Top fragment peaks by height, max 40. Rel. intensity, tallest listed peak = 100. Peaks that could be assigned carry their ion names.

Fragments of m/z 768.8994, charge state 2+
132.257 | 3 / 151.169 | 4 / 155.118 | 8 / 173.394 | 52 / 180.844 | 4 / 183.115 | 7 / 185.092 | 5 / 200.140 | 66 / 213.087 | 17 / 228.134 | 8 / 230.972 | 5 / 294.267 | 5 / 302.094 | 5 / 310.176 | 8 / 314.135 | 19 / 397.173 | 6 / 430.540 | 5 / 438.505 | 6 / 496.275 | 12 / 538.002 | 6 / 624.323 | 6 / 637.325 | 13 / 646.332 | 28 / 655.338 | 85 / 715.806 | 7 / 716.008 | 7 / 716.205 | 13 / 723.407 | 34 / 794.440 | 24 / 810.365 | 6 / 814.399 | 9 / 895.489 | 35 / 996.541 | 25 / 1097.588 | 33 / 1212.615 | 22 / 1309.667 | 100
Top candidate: unassigned
Precursor neutral mass: 1535.784 Da

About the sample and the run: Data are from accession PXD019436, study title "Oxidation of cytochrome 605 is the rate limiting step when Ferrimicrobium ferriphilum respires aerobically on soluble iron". In terms of species, the sample is from Ferrimicrobium acidiphilum DSM 19497. Conditions of this sample: run type: fraction series; strain: DSM 19497; material: cells; fraction: basic reverse phase fraction 07. For digestion, trypsin was used. The measurements used Orbitrap Fusion as the mass spectrometer and HCD for fragmentation.